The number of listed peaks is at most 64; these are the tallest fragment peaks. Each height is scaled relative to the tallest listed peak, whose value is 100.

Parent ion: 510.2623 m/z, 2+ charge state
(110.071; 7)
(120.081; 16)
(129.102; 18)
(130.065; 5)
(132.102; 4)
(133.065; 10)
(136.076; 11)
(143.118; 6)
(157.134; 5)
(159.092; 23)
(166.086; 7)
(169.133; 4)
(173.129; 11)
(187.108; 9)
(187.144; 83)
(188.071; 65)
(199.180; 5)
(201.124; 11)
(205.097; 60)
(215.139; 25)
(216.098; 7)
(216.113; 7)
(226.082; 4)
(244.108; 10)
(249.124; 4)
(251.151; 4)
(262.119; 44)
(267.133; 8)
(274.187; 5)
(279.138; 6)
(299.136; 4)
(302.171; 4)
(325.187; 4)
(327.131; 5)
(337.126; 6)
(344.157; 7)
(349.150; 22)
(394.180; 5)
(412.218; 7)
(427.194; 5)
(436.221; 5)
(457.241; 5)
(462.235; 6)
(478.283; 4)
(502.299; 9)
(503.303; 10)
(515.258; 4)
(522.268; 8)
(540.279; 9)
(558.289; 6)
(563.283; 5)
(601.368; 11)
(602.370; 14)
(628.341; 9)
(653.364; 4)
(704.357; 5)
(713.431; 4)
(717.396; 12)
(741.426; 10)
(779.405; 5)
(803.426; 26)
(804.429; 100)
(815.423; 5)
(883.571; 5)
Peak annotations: {"imm W": 159.092, "a2": 173.129, "b2": 201.124, "y1": 205.097, "y2-H2O": 244.108, "y2": 262.119, "int. SQGA": 344.157, "y3": 349.150, "b5": 457.241, "y4": 462.235, "b6-H2O": 540.279, "b6": 558.289, "y5": 563.283, "b7-H2O": 653.364, "b9": 815.423}
Interpretation: LSQGATLSGW [almost certain, 99%]
PTMs: none
Formula: C45H70N12O15
Calculated monoisotopic mass: 1018.5084 Da
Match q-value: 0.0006
Protein match: Ficolin-3 (FCN3, O75636)
Protein positions: 97-106
Taxon: Homo sapiens
Residues the ladder does not order: L1-S2, Q3-A5
Likely interfering peptide: TLSDVLDRV (2+), giving b2 215.139, y2 274.187, b3 302.171, y4 502.299, y5 601.368, y7 803.426

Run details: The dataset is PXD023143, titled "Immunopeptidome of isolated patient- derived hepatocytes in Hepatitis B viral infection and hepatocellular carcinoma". The sample material stems from Homo sapiens. Sample preparation did not include digestion with a protease. Note that the data were acquired on Orbitrap Fusion Lumos with HCD fragmentation.